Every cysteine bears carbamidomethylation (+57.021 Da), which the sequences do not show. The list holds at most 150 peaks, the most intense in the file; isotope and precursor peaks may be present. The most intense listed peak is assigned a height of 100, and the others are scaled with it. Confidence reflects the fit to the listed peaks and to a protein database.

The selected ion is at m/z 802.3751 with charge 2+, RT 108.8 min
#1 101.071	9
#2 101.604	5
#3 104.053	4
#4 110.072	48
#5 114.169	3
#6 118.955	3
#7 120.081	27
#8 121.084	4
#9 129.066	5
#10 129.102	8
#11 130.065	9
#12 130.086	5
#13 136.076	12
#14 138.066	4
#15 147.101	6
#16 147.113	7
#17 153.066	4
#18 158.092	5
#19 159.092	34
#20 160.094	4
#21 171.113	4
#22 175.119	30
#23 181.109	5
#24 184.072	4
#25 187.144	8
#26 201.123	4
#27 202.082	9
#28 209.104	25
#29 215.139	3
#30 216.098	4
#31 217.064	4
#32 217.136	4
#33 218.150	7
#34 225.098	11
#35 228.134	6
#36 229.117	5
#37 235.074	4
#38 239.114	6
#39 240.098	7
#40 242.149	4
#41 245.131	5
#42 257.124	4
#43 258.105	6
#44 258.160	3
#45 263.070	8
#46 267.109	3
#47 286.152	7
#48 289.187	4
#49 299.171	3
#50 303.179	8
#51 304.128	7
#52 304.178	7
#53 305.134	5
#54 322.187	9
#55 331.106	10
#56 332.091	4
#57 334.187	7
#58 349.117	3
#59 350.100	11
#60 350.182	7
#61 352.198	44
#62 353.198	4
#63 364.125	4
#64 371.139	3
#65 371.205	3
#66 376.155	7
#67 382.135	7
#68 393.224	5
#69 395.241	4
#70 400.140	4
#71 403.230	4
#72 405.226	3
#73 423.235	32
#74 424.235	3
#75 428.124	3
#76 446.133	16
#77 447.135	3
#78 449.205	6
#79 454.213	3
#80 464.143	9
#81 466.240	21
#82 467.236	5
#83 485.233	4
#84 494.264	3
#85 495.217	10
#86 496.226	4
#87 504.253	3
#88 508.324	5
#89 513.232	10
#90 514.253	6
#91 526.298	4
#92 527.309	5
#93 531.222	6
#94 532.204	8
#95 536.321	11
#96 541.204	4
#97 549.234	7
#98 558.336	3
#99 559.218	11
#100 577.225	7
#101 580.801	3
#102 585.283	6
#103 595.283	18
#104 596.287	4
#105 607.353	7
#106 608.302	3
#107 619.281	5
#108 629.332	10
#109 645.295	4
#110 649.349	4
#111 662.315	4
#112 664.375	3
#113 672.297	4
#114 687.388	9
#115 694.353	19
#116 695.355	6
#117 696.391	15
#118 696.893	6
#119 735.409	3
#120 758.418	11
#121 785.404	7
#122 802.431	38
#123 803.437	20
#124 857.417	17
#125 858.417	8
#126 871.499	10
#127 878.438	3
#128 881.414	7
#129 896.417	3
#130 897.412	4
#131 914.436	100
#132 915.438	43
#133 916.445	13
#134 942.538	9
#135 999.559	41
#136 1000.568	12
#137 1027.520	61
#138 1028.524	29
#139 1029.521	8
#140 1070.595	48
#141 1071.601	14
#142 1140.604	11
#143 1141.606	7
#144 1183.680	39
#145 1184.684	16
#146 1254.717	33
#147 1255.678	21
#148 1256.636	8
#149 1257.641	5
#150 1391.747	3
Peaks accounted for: 101.07 Imm-Q, 104.05 Imm-M, 136.08 Imm-Y, 158.09 y1-NH3, 175.12 y1, 184.07 b3-H2O, 202.08 b3, 286.15 y2-NH3, 303.18 y2, 331.11 b4-H2O, 332.09 int SM[Oxidation]D-H2O, 349.12 b4, 350.10 int SM[Oxidation]D, 376.16 int M[Oxidation]DL, 446.13 b5-H2O, 447.14 b5-H2O iso1, 449.21 y7-NH3++, 464.14 b5, 466.24 y3, 513.23 b6-CH4SO, 549.23 a6, 559.22 b6-H2O, 577.23 b6, 595.28 y4, 596.29 y4 iso1, 672.30 b7-H2O, 694.35 y5, 695.36 y5 iso1, 857.42 y6, 858.42 y6 iso1, 896.42 y7-H2O, 897.41 y7-NH3, 914.44 y7, 915.44 y7 iso1, 916.45 y7 iso2, 1027.52 y8, 1028.52 y8 iso1, 1029.52 y8 iso2, 1140.60 y9, 1141.61 y9 iso1
Suggested sequence: GGSM[Oxidation]DLLGYVEYQR (high)
Modifications: oxidation on M4; Elemental formula: C69H106N18O24S; Precursor error: +0.5 ppm; Bonds covered: 11 of 13; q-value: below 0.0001; Precursor neutral mass: 1602.736 Da; Residues whose order the peaks leave open: G1-S3

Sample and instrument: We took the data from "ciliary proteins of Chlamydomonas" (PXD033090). The sample material stems from Chlamydomonas reinhardtii. Sample details: strain: 21gr (CC-1690, mt+); genotype: wild type; material: cilia. Digestion: trypsin. The measurements used Q Exactive HF as the mass spectrometer and HCD for fragmentation.